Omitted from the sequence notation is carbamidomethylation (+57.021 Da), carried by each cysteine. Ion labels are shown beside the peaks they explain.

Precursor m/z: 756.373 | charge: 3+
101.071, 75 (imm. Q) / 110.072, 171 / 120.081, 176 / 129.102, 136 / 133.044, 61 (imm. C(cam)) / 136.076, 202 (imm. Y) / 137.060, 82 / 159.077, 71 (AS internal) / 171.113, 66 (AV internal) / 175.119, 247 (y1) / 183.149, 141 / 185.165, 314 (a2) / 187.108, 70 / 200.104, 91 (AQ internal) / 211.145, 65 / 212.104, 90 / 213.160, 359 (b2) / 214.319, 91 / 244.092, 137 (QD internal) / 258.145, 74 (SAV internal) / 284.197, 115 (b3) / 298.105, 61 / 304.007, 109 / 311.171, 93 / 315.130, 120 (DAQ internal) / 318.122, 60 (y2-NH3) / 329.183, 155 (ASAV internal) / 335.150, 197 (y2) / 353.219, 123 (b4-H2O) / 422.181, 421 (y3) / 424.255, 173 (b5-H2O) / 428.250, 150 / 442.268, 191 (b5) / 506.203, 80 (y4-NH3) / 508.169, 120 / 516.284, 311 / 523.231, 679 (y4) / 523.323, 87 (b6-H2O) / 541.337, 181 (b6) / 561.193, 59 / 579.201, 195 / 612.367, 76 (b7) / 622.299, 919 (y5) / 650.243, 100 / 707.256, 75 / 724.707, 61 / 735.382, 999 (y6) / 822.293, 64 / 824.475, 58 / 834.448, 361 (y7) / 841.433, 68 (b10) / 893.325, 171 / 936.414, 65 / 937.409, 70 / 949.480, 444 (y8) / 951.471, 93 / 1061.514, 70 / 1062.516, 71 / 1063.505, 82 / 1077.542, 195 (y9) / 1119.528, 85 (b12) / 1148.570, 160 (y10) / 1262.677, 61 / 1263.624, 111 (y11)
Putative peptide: VIASAVAN(deam)GGYDAQDVIVTSCR
Conf.: 90%
Mods: deamidation on N8
Formula: C95H155N27O35S
Theoretical neutral mass: 2266.0900 Da
Explained intensity: 71%
Cleavages seen: 17 of 21
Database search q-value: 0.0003
Organism: Helicobacter cinaedi
Neutral mass: 2266.097 Da
Order taken from the database: V1-I2, S4-A5, N8-G10

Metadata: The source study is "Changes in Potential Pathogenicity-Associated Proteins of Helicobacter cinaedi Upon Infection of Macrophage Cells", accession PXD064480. The origin of the sample is Helicobacter cinaedi CCUG 18818 = ATCC BAA-847. Experimental condition: strain: ATCC BAA-847. Digestion of the proteins employed trypsin. The mass spectrometer used for acquisition was Q Exactive HF.